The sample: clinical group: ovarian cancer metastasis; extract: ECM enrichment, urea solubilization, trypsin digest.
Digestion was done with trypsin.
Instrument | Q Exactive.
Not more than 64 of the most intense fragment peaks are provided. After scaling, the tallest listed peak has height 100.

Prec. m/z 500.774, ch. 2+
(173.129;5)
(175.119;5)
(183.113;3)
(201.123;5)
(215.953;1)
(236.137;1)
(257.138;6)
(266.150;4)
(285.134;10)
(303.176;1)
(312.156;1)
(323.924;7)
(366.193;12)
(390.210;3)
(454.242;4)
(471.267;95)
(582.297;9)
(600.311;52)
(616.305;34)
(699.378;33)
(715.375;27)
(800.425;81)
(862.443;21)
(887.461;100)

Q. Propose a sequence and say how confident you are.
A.
1. ISTVEPAQR	99%

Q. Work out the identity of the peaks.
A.
* 175.12 = y1
* 303.18 = y2
* 471.27 = y4
* 236.14 = y4²⁺
* 600.31 = y5
* 699.38 = y6
* 800.43 = y7
* 887.46 = y8
* 201.12 = b2
* 454.24 = y4-NH3
* 582.30 = y5-H2O
* 183.11 = b2-H2O
* 173.13 = a2

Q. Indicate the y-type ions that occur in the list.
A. y1, y2, y4, y5, y6, y7 and y8.

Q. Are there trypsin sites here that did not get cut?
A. No site was missed.

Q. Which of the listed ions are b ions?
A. b2.